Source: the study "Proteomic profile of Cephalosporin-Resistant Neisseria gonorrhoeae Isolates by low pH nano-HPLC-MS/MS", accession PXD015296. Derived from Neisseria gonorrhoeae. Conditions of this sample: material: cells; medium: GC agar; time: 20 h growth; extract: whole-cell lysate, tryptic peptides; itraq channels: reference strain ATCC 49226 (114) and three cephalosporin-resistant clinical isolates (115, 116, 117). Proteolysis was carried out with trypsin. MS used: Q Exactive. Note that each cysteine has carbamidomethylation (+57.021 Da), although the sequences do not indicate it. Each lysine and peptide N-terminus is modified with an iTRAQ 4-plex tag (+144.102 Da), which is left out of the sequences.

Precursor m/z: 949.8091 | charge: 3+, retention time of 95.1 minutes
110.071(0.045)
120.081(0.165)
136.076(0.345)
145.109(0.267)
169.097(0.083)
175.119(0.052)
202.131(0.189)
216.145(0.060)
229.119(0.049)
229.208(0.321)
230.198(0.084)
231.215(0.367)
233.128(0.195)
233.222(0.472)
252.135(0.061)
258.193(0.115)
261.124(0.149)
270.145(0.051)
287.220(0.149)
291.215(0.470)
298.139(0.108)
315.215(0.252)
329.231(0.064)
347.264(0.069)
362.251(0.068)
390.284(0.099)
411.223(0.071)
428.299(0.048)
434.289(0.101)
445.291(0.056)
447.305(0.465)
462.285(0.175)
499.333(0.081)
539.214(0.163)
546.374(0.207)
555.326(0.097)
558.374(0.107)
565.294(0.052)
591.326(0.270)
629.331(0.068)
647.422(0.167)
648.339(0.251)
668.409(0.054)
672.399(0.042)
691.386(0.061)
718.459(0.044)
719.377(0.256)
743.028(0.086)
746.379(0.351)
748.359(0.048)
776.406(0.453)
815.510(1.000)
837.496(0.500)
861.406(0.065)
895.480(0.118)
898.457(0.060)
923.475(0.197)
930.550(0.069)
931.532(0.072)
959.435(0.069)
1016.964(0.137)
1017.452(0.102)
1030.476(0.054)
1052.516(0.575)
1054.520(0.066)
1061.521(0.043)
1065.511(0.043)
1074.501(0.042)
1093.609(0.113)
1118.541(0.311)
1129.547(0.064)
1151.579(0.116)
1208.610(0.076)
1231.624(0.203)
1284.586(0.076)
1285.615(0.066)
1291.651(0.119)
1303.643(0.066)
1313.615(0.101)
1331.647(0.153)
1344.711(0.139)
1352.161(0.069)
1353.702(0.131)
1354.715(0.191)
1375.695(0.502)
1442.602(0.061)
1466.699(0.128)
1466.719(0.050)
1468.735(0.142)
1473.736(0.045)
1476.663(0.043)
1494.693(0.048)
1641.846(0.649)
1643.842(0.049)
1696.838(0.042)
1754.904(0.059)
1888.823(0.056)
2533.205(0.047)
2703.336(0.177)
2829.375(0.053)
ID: no peptide assigned